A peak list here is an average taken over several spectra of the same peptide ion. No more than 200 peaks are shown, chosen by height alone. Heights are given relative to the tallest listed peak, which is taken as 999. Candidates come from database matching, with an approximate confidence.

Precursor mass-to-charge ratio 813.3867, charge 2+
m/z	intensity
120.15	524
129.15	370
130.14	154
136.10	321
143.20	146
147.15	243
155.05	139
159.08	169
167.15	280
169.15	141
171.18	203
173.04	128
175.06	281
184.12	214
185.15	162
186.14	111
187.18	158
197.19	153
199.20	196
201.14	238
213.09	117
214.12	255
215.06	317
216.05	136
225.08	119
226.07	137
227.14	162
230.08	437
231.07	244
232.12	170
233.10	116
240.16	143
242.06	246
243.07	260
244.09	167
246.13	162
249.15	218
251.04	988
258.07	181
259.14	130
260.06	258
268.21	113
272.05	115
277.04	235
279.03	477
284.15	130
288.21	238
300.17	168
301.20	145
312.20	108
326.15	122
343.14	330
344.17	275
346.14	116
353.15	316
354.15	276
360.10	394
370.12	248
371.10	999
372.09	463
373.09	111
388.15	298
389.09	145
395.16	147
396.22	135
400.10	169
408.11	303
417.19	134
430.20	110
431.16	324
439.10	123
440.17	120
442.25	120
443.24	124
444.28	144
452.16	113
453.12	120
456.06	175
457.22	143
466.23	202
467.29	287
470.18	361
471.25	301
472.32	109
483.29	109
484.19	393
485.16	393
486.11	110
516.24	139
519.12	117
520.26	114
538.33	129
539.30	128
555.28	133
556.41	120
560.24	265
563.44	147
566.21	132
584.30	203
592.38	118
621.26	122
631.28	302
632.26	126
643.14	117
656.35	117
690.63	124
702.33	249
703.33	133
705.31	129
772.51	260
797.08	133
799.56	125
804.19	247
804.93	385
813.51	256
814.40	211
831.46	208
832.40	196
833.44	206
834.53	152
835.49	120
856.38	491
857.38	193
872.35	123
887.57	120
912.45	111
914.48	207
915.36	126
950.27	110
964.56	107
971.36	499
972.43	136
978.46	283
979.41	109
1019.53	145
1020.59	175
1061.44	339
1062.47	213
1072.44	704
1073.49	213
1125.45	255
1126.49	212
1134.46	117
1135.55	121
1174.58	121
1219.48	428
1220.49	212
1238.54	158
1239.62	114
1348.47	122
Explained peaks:
* 147.15 = y1 +K
* 246.13 = y2 +V
* 431.16 = y5 +AGG
* 560.24 = y6 +E
* 631.28 = y7 +A
* 702.33 = y8 +A
* 831.46 = y9 +E
* 978.46 = y10 +M[Oxidation]
* 1125.45 = y11 +F
* 1238.54 = y12 +L
* 260.06 = b2 +QM
* 388.15 = b3 +Q
* 129.15 = y1-18
* 242.06 = b2-18
* 243.07 = b2-17
* 370.12 = b3-18
* 371.10 = b3-17
* 484.19 = b4-17
* 360.10 = y4 or a3
* 120.15 = imm(F)
* 632.26 = y7 iso1
* 703.33 = y8 iso1
* 979.41 = y10 iso1
* 1126.49 = y11 iso1
* 1239.62 = y12 iso1
Likeliest peptide: QMQLFM[Oxidation]EAAEAGGVK (prob. 99%)
Elemental formula: C69H112N18O23S2 | Bond coverage: 11 of 14 | Protein match: Anthocyanidin 3-O-glucosyltransferase (BZ1, P16166) | Residues whose order the peaks leave open: Q1-M2, A11-G13

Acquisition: Sample from Zea mays. Frag. method: HCD. MS2 resolution: low (0.5 m/z tolerance).